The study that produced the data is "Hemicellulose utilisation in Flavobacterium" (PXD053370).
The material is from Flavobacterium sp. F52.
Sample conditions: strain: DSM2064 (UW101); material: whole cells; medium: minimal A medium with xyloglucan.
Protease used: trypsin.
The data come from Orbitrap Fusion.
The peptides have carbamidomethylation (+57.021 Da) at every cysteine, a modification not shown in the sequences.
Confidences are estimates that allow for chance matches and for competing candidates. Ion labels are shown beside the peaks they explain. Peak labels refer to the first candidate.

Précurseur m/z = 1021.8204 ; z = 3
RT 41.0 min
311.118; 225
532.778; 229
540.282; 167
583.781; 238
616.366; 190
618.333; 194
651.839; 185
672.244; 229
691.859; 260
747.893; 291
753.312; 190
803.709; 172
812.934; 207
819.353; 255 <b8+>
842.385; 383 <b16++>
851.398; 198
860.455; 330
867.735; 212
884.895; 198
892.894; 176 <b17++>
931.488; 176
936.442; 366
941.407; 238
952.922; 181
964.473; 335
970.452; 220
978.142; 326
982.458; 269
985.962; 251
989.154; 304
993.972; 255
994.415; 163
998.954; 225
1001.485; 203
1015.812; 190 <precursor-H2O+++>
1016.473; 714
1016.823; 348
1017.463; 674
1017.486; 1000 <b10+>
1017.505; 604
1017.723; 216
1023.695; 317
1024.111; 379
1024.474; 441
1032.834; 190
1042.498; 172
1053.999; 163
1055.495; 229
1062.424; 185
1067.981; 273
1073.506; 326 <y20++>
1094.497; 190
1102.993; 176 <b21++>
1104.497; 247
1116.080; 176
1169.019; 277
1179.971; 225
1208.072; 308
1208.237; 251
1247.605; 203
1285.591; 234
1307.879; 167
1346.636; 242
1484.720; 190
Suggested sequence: VGVM(ox)EEGTVVHDGDEITFTTAEDIIGNAK
Posterior probability: 60%
Lower-ranked matches: anything else 40%